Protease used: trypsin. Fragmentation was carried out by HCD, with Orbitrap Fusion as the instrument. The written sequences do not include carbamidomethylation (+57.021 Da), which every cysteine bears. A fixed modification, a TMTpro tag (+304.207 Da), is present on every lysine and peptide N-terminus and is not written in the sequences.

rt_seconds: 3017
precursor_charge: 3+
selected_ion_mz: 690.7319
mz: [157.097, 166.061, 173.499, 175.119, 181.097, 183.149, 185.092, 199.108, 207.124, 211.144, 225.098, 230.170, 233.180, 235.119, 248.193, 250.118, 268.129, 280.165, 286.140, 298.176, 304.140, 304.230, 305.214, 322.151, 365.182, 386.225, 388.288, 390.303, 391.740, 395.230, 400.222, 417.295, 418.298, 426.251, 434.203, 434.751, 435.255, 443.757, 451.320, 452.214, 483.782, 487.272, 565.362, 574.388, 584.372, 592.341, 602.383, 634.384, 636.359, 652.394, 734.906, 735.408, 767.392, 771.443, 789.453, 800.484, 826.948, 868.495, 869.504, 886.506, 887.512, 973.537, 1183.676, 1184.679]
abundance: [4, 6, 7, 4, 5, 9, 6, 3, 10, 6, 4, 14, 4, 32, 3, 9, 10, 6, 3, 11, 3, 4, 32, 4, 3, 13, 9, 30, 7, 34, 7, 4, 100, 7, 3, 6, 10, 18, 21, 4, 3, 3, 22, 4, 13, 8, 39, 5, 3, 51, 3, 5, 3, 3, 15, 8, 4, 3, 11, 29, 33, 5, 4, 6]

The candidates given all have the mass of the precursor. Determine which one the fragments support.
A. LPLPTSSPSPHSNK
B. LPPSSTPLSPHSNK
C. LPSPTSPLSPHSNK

The answer is C, LPSPTSPLSPHSNK. Matched b and y ions per candidate: 12 for A, 15 for B and 18 for C.

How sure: almost certain
Identified fragments:
157.10 int(PS-28)
181.10 int(PT-18)
183.15 int(PL-28)
185.09 int(PS)
199.11 int(PT)
207.12 int(PH-28)
211.14 int(PL)
225.10 int(HS)
235.12 int(PH)
268.13 int(SPT-18)
280.17 int(SPL-18)
286.14 int(SPT)
298.18 int(SPL)
304.14 int(SPH-18)
305.21 tag ion
322.15 int(SPH)
386.23 y4-18^2+
390.30 a1
395.23 y4^2+
418.30 b1
434.75 y5-18^2+
443.76 y5^2+
451.32 y1
487.27 y6^2+
565.36 y2
574.39 a3
584.37 b3-18
592.34 y8^2+
602.38 b3
634.38 y3-18
652.39 y3
734.91 y11^2+
735.41 y11^2+ iso1
771.44 y4-18
789.45 y4
800.48 b5
826.95 y13^2+
868.50 y5-18
869.50 b6-18
886.51 y5
887.51 b6
973.54 y6
1183.68 y8
1184.68 b9